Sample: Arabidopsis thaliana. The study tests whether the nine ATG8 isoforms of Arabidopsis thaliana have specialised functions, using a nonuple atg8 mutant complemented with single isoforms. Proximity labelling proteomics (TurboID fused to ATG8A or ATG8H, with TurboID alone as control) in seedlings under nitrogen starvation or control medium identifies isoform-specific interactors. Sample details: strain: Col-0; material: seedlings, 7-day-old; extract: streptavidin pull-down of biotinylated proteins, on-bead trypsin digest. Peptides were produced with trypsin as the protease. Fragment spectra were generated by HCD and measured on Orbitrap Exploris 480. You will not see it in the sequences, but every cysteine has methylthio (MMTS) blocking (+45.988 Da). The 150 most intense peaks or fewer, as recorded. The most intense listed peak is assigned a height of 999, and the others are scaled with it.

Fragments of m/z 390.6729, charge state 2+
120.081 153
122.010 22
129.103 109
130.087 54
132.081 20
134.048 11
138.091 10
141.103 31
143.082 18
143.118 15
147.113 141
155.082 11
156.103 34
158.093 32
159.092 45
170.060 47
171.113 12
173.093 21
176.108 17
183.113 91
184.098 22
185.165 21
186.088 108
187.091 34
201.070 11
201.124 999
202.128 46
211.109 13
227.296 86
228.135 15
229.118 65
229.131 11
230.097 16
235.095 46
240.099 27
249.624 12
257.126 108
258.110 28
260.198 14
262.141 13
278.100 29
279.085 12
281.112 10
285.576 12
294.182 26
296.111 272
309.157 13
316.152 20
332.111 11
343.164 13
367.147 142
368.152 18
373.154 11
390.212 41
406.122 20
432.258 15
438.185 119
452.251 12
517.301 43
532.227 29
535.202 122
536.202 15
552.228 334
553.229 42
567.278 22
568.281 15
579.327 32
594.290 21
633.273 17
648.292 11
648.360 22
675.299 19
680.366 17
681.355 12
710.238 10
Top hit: DLNAACK, firm
Modified residues: only the fixed ones; Molecular formula: C30H53N9O11S2; Mass error: +0.8 ppm; Backbone bonds with an ion: 5 of 6; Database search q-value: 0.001; Stretches of unproven order: D1-L2
Fragment annotation: 201.124 is a2 | 552.228 is y5 | 296.111 is y2 | 367.147 is y3 | 147.113 is y1 | 535.202 is y5-NH3 | 438.185 is y4 | 129.103 is y1-H2O | 257.126 is int NAA | 186.088 is int NA | 229.118 is b2 | 130.087 is y1-NH3 | 202.128 is a2+i | 553.229 is y5+i | 187.091 is int NA+i | 158.093 is int NA-CO | 278.100 is y2-H2O | 406.122 is int NAAC | 143.082 is int AA | 368.152 is y3+i | 228.135 is int LN | 536.202 is y5-NH3+i | 343.164 is b3 | 211.109 is b2-H2O | 279.085 is y2-NH3 | 648.292 is y6-NH3